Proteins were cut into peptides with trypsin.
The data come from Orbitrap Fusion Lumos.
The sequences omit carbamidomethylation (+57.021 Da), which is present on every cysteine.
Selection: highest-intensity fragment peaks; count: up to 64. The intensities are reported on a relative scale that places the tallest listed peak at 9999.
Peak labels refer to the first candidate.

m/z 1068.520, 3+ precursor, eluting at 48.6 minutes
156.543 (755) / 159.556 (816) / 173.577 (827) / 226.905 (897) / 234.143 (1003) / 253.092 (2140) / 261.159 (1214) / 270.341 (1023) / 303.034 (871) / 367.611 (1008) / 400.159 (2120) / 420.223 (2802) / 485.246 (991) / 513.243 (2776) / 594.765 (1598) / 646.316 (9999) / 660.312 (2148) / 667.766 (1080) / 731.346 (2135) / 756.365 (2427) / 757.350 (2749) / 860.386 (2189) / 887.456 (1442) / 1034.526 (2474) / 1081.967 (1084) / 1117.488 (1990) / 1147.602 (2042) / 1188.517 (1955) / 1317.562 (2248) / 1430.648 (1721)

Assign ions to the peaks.
m/z 234.143: y2
m/z 420.223: y3
m/z 646.316: y5
m/z 887.456: y7
m/z 1034.526: y8
m/z 1147.602: y9
m/z 253.092: b2
m/z 400.159: b3
m/z 513.243: b4
m/z 660.312: b5
m/z 731.346: b6
m/z 860.386: b7
m/z 1117.488: b9
m/z 1188.517: b10
m/z 594.765: b10++
m/z 1317.562: b11
m/z 1430.648: b12
m/z 756.365: y6-H2O
m/z 757.350: y6-NH3
m/z 485.246: a4
m/z 261.159: int. FI

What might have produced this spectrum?
HDFIFAEEQAELVNDNAILFLQPEWSK, 0.99

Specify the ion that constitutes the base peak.
m/z 646.316 represents y5, namely the last 5 residues (PEWSK), charge 1+.

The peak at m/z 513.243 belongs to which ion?
The signal at m/z 513.243 corresponds to b4, namely the first 4 residues (HDFI), charge 1+.